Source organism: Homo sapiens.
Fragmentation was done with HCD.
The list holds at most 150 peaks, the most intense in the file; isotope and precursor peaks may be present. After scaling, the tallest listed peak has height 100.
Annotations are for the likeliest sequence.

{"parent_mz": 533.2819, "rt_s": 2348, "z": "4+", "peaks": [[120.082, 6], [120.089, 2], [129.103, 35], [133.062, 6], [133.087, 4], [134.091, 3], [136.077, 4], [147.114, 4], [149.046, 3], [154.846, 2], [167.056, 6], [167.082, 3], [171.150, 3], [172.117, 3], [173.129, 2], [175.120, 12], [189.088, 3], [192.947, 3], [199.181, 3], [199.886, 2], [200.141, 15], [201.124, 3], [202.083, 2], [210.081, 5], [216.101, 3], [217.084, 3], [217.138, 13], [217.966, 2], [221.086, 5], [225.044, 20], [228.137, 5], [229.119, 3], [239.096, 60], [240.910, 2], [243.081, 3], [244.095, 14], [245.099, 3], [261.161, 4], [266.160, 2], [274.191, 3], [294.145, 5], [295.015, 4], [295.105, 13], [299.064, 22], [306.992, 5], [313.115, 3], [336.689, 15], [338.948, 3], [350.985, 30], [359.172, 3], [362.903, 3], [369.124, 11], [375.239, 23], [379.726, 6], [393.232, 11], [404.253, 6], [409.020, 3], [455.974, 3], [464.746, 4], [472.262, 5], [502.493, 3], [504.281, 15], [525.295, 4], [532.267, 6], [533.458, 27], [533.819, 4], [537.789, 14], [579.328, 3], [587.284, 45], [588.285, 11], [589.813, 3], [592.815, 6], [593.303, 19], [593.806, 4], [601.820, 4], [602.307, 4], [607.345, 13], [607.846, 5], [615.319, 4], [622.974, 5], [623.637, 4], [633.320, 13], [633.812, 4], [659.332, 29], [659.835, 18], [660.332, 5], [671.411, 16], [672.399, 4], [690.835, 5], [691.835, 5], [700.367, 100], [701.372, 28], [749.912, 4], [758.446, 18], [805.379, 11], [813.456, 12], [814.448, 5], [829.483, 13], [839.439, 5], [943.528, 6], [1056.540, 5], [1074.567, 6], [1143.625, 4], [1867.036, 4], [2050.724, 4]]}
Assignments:
mz,ion
129.103,y1-H2O
147.114,y1
201.124,a2
216.101,int ASG
229.119,b2
294.145,b5++
359.172,int DRS
379.726,y7++
404.253,y3
464.746,b8++
472.262,y9++
537.789,y10++
587.284,b5
588.285,b5 M+1
592.815,y11-H2O++
593.303,y11-NH3++
593.806,y11-NH3++ M+1
601.820,y11++
659.332,y12++
659.835,y12++ M+1
660.332,y12++ M+2
671.411,y6
700.367,b6
701.372,b6 M+1
758.446,y7
813.456,b7
829.483,y8
943.528,y9
1056.540,b9
1074.567,y10
Peptide matches:
* LDRSDLIDQMNASGPIKEK (prob. 99%)
Modifications: none | Formula: C89H152N26O32S | Mass error: +9.3 ppm | Bonds covered: 12 of 18 | Protein: Lymphoid-specific helicase (HELLS, Q9NRZ9) | Location: 801-819 | Taxon: Homo sapiens | Precursor neutral mass: 2129.098 Da | Residues whose order the peaks leave open: L1-D2, R3-D5, G14-I16, K17-E18